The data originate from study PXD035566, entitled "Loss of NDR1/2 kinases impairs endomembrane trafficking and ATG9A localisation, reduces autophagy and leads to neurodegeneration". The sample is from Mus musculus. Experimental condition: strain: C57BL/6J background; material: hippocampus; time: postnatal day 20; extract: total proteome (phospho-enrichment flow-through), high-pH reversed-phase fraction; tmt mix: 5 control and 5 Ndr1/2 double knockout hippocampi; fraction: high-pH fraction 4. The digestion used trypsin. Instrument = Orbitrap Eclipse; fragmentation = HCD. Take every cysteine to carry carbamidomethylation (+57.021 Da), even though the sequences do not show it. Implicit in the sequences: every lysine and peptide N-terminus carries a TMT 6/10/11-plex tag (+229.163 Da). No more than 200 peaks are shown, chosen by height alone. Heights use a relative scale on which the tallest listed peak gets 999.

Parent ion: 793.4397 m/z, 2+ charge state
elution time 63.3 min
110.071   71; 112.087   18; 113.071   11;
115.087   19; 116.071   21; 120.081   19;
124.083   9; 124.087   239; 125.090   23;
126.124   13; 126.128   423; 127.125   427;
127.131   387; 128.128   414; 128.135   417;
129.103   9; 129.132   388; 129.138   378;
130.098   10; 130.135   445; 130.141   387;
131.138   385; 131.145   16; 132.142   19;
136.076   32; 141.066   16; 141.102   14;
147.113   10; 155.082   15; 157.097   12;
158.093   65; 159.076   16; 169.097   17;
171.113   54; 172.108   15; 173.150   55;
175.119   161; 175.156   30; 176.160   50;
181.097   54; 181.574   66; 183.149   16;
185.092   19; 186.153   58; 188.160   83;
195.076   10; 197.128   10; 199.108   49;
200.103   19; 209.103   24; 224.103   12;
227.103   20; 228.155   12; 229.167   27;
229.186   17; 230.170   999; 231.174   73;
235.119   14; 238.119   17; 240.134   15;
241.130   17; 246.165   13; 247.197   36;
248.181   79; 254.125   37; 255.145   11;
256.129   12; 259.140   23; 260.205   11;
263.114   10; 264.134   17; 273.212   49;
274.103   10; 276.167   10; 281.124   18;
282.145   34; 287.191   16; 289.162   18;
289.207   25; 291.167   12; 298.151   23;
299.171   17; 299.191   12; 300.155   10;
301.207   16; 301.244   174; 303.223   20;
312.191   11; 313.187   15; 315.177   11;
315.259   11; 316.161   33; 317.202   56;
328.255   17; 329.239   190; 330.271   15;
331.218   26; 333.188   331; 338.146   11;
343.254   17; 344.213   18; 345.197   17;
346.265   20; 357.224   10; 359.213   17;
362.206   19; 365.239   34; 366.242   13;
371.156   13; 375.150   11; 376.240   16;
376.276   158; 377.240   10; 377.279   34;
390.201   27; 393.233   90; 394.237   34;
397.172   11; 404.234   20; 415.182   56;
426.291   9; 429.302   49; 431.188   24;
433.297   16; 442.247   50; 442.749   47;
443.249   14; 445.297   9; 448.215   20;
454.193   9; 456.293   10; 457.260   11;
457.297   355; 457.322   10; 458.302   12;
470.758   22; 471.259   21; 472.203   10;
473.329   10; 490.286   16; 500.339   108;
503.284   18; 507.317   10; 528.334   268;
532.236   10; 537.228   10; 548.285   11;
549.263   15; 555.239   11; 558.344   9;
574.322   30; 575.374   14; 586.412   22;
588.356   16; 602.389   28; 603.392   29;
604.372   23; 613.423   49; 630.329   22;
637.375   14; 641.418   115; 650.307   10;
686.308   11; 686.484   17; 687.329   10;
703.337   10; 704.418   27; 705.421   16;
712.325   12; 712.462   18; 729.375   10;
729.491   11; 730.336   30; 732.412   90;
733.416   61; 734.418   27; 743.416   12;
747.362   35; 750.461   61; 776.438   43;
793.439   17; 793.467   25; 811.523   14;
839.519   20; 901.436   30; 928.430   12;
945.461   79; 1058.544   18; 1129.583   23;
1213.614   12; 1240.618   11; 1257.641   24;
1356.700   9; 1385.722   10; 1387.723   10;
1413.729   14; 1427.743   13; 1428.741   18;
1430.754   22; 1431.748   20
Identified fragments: {"230.17": "whole tag", "130.14": "reporter", "127.13": "reporter", "126.13": "reporter", "128.14": "reporter", "128.13": "reporter", "129.13": "reporter", "127.13": "reporter", "130.14": "reporter", "131.14": "reporter", "129.14": "reporter", "457.30": "b2", "333.19": "y3", "528.33": "b3", "329.24": "b1", "301.24": "a1", "175.12": "y1", "641.42": "b4", "500.34": "a3", "945.46": "y9", "231.17": "whole tag 13C", "158.09": "y1-NH3", "415.18": "int PTTN(+0.98)", "613.42": "a4", "429.30": "a2", "747.36": "y7", "282.15": "int TPT-H2O", "316.16": "y3-NH3", "730.34": "y7-NH3", "431.19": "y4-NH3", "1257.64": "y12", "259.14": "y2-NH3", "1129.58": "y11", "448.22": "y4", "839.52": "b6", "132.14": "reporter 13C", "1058.54": "y10", "112.09": "imm(R-NH3)", "793.44": "prec(2+)", "131.15": "reporter", "313.19": "int QAL", "549.26": "y5", "811.52": "a6", "126.12": "reporter", "458.30": "b2 13C", "928.43": "y9-NH3", "312.19": "int LPT", "375.15": "int TTN(+0.98)G", "1240.62": "y12-NH3", "315.18": "y3-H2O", "650.31": "y6", "472.20": "int PTTN(+0.98)G", "532.24": "y5-NH3", "274.10": "int TN(+0.98)G", "300.16": "int TPT", "276.17": "y2"}
Proposed sequence: VQALPTPTTN(+0.98)GTR, 99%
Mods: deamidation on N10; Calculated monoisotopic mass: 1584.8674 Da; Cleavages seen: 11 of 12; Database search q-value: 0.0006; Observed mass: 1584.865 Da; Order not shown by the fragments: P5-T6